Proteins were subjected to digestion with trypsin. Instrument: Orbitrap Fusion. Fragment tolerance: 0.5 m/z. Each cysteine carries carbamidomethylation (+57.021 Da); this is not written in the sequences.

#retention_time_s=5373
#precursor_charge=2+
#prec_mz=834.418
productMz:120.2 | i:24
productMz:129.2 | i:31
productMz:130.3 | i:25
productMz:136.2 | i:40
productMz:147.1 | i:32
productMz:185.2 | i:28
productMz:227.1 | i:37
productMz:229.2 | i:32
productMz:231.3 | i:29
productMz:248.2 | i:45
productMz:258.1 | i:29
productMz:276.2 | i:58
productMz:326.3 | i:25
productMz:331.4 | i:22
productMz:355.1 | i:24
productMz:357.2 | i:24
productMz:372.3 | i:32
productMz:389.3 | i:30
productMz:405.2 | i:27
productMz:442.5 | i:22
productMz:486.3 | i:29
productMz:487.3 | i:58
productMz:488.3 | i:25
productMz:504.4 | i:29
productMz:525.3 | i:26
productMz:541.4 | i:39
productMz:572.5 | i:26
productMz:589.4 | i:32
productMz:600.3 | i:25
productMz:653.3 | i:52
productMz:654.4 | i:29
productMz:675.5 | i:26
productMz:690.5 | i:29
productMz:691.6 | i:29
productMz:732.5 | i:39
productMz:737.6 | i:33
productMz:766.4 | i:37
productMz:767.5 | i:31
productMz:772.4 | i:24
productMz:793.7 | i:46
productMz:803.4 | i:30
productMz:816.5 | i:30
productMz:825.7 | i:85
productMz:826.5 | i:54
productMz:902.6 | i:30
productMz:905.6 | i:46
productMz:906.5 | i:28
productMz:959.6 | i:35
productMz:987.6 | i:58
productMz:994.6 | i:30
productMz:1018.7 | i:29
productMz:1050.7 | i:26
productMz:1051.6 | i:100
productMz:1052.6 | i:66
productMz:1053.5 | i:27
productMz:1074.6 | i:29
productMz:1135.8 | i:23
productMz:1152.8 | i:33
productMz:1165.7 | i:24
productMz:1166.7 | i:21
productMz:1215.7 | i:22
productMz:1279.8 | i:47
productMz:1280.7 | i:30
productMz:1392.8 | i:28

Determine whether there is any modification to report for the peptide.
Yes, report oxidation on M15.

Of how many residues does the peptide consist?
Peptide length = 16 residues.

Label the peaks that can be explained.
120.2 is imm F, 129.2 is y1-H2O, 147.1 is y1, 248.2 is a2, 258.1 is b2-H2O, 276.2 is b2, 372.3 is b3-NH3, 389.3 is b3, 486.3 is b4-H2O, 487.3 is b4-NH3, 488.3 is b4-NH3 M+1, 504.4 is b4, 525.3 is y5, 589.4 is a5, 600.3 is b5-NH3, 653.3 is y7, 654.4 is y7 M+1, 766.4 is y8, 772.4 is b7-NH3, 825.7 is p-H2O(2+), 902.6 is b8, 994.6 is y10, 1051.6 is y11, 1052.6 is y11 M+1, 1279.8 is y13, 1280.7 is y13 M+1, 1392.8 is y14

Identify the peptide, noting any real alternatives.
* QFIDIGDILGASGSM[Oxidation]K (99%)

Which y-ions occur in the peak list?
y1, y5, y7, y8, y10, y11, y13 and y14.

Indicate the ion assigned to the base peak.
m/z 1051.6 corresponds to y11, i.e. the last 11 residues (GDILGASGSMK), charge 1+.

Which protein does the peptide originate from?
Lysine--tRNA ligase, chloroplastic/mitochondrial (OVA5, Q9LJE2), residues 182 to 197 (not unique: other genes encoding it, 2).

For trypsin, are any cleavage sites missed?
None.